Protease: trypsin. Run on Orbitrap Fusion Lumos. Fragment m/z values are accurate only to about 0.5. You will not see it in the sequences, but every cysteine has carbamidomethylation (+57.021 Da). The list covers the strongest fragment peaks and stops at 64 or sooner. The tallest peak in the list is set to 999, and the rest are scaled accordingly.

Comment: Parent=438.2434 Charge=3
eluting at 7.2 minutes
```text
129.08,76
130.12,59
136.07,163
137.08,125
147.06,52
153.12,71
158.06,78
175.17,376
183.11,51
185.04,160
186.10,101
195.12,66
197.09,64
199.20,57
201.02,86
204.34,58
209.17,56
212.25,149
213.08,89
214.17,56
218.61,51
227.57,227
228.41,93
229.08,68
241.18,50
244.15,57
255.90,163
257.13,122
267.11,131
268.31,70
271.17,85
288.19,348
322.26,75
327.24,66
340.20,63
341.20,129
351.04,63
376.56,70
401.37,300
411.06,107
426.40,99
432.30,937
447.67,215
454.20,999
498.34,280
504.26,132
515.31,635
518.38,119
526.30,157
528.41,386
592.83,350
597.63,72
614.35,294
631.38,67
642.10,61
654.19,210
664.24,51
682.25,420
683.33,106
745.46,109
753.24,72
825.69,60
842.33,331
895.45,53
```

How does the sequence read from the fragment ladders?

With a charge of 3+, the precursor at m/z 438.2434 amounts to 1311.708 Da as a neutral molecule.

y series read C-terminus first; origin at water plus a proton (19.018):
y1 175.17: +156.15 = R
y2 288.19: +113.02 = L/I
y3 401.37: +113.18 = L/I
y4 515.31: +113.94 = N
y5 614.35: +99.04 = V
y6 745.46: +131.11 = M
y7 842.33: +96.87 = P
From the last y ion to the intact peptide (MH+): 470.39 = a stretch of undetermined residues

The steps fix [470.39]PMVNLLR, where a mass stands for residues that they leave open. Leu and Ile weigh the same, so both are written L.

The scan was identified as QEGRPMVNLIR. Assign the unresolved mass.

Gap 470.39 -> QEGR (470.224)
The peptide's calculated mass is 1311.708 Da.

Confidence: almost certain, 99%
Annotation:
m/z 175.17: y1
m/z 271.17: y2-NH3
m/z 288.19: y2
m/z 341.20: b6-H2O^2
m/z 401.37: y3
m/z 432.30: prec-H2O^3
m/z 447.67: b8-H2O^2
m/z 454.20: b4-NH3
m/z 498.34: y4-NH3
m/z 504.26: b9-H2O^2
m/z 515.31: y4
m/z 528.41: y9^2
m/z 592.83: y10^2
m/z 614.35: y5
m/z 745.46: y6
m/z 842.33: y7